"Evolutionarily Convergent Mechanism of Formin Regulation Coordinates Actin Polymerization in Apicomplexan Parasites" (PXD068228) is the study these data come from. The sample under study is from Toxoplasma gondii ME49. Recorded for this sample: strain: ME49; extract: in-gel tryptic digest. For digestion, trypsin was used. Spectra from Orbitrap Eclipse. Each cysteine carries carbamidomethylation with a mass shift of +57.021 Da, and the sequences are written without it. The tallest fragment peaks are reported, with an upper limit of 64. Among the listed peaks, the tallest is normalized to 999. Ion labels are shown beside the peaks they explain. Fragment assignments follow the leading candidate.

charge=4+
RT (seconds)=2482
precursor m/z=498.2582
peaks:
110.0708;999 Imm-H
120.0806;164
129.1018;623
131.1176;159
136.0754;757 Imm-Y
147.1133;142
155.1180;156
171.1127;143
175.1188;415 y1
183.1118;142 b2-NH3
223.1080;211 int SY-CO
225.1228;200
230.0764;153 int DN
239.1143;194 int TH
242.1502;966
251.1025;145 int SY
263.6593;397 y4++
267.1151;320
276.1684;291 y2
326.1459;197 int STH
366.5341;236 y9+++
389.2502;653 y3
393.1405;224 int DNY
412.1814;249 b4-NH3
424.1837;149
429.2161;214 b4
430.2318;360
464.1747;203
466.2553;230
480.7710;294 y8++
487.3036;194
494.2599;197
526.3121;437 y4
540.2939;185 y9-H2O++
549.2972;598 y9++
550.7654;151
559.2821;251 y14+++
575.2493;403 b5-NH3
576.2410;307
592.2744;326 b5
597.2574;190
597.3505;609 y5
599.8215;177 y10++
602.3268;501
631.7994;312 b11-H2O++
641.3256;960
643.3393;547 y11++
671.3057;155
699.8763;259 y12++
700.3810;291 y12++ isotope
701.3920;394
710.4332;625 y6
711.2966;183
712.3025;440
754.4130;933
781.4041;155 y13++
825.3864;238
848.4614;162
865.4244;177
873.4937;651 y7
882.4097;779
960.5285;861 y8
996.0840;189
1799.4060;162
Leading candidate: KADNYISTHSYIAHLTR [very strong]
Modifications: none; Chemical formula: C88H136N26O27; Calculated monoisotopic mass: 1989.0068 Da; Intensity explained: 55%; Source protein: Transmembrane protein (TGME49_205360, S8GDT3); Position in protein: 197-213; Taxon: Toxoplasma gondii; Observed mass: 1989.004 Da